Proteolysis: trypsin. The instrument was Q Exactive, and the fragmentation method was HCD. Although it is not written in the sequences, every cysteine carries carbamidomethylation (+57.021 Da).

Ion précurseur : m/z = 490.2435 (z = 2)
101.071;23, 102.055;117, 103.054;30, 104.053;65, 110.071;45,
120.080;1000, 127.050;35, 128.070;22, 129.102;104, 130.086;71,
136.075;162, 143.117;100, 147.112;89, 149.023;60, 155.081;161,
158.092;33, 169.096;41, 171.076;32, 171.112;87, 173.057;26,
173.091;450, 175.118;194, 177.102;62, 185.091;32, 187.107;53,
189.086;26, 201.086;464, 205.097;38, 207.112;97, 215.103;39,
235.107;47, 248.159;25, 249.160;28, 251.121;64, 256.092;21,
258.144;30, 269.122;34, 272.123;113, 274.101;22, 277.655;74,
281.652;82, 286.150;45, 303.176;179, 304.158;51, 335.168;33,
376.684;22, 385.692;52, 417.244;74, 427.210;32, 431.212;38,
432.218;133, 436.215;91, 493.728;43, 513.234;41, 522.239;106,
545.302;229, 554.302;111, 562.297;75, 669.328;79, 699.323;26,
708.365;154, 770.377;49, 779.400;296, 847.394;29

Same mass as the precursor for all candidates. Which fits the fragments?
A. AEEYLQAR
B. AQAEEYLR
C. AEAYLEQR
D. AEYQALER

The answer is AEAYLEQR, option C.

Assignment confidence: 99%
Ions assigned: 101.07 imm Q | 102.06 imm E | 136.08 imm Y | 158.09 y_1-17 | 173.09 a_2 | 175.12 y_1 | 201.09 b_2 | 272.12 b_3 | 286.15 y_2-17 | 303.18 y_2 | 432.22 y_3 | 545.30 y_4 | 708.37 y_5 | 779.40 y_6